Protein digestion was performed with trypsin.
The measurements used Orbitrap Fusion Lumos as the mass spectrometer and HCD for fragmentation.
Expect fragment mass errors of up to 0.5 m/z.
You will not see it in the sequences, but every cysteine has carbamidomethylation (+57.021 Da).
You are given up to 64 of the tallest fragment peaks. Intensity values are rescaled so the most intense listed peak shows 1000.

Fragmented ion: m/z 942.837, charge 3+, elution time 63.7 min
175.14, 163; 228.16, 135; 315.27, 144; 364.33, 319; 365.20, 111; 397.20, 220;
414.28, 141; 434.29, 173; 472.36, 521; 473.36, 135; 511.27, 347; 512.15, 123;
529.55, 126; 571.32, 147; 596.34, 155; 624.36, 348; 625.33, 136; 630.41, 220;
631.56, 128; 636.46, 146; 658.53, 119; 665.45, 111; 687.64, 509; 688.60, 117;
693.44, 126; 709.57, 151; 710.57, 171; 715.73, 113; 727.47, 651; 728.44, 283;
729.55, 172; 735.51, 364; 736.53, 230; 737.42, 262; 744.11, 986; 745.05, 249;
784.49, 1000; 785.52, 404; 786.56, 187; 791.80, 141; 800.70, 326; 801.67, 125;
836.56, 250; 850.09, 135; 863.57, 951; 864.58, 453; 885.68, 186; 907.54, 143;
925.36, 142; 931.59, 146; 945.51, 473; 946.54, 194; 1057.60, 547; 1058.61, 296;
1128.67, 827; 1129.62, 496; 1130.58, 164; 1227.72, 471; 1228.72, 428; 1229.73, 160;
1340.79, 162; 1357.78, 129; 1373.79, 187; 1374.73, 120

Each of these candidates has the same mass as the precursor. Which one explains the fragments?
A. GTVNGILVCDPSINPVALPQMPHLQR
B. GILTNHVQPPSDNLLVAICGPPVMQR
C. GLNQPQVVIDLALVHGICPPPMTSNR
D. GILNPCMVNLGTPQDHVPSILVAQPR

Option B, GILTNHVQPPSDNLLVAICGPPVMQR.

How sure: 99%
Assignments:
175.14,y1
434.29,y3
630.41,y5
727.47,y6
364.33,y6++
784.49,y7
1057.60,y9
1128.67,y10
1227.72,y11
1340.79,y12
636.46,b6
735.51,b7
863.57,b8
1373.79,b13
687.64,b13++
744.11,b14++
800.70,b15++
850.09,b16++
529.55,b10++ or y9++
885.68,y16++ or b17++
728.44,y6 isotope
785.52,y7 isotope
864.58,b8 isotope
1058.61,y9 isotope
1129.62,y10 isotope
1228.72,y11 isotope
1374.73,b13 isotope